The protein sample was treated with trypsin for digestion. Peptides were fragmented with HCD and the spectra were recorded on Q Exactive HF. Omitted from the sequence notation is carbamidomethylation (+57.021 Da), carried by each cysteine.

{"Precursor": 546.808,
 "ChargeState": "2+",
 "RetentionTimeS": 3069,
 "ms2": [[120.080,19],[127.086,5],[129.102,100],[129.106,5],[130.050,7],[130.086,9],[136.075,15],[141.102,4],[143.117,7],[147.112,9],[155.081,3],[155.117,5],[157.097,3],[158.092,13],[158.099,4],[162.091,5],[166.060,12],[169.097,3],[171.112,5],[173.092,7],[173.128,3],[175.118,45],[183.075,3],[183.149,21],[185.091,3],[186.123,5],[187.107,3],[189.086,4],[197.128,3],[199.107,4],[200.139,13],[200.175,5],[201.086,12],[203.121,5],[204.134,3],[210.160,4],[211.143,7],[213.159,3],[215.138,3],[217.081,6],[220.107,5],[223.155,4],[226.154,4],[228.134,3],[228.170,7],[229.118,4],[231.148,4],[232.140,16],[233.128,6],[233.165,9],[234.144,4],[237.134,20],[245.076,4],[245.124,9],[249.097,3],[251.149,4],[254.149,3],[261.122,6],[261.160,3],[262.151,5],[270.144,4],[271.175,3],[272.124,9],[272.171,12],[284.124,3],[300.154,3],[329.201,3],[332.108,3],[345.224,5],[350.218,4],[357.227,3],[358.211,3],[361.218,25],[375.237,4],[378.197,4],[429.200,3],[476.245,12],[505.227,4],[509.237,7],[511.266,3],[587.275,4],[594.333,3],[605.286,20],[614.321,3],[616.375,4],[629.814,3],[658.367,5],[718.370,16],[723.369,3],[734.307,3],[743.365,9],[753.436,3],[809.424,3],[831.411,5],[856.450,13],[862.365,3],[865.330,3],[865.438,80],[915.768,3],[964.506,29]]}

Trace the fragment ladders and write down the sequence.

The precursor ion at m/z 546.808 carries charge 2+, so its neutral mass is 1091.601 Da.

y series from the C-terminal end, starting value H2O + H+ (19.018):
y1 175.118: +156.100 = R
y2 262.151: +87.033 = S
y3 361.218: +99.067 = V
y4 476.245: +115.027 = D
y5 605.286: +129.041 = E
y6 718.370: +113.084 = L/I
y7 865.438: +147.068 = F
y8 964.506: +99.068 = V
Last y ion to MH+: 128.10 = K

Stepping through the b ions from the N-terminus, beginning from a proton (1.007):
b2 228.170: +227.163 = a mass that would fit K + V
b3 375.237: +147.067 = F

The peptide matched here is KVFIEDVSR; its mass is calculated as 1091.598 Da. Telling L from I takes more than these masses.

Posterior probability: 0.99
Marked peaks:
F immonium: 120.080
y1-17: 158.092
y1: 175.118
a2: 200.175
b2-18: 210.160
b2-17: 211.143
b2: 228.170
y2-17: 245.124
y2: 262.151
b3-18: 357.227
b3-17: 358.211
y3: 361.218
b3: 375.237
y4: 476.245
int. FIED: 505.227
y5-18: 587.275
y5: 605.286
y6: 718.370
y7: 865.438
y8: 964.506
Likely also present: VHIEIGPDGR, 2+, precursor 546.79. Ions: y2 232.140, b2 237.134, b3 350.218, y6 614.321, y7 743.365, y8 856.450